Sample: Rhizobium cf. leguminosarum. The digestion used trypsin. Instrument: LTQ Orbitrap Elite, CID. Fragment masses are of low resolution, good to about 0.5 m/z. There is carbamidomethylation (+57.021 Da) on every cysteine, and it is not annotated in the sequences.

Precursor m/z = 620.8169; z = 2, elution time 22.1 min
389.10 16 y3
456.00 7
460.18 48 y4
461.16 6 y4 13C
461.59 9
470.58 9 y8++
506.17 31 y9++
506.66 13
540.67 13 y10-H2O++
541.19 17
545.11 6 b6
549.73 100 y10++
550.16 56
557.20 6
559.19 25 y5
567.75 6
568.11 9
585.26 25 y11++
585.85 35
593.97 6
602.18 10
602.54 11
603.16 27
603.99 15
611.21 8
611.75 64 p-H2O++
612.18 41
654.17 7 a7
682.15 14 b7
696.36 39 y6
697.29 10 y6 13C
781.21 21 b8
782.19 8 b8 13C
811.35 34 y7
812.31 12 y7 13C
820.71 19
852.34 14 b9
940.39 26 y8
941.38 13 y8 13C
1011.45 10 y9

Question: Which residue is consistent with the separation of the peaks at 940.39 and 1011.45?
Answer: With a residue mass of 71.04, alanine (A) matches the gap of 71.06.

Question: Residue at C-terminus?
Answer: That is arginine (R).

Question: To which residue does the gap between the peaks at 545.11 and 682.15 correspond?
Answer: The observed gap, 137.04, agrees with the residue mass of histidine (H), 137.06.

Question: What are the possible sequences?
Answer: AASAEDHVATLR - 0.99

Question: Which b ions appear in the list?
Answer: b6, b7, b8 and b9.

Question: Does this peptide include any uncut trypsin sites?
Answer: Missed cleavages: none.

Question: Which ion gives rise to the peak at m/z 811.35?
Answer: The peak at m/z 811.35 is y7: the last 7 residues (DHVATLR), charge 1+.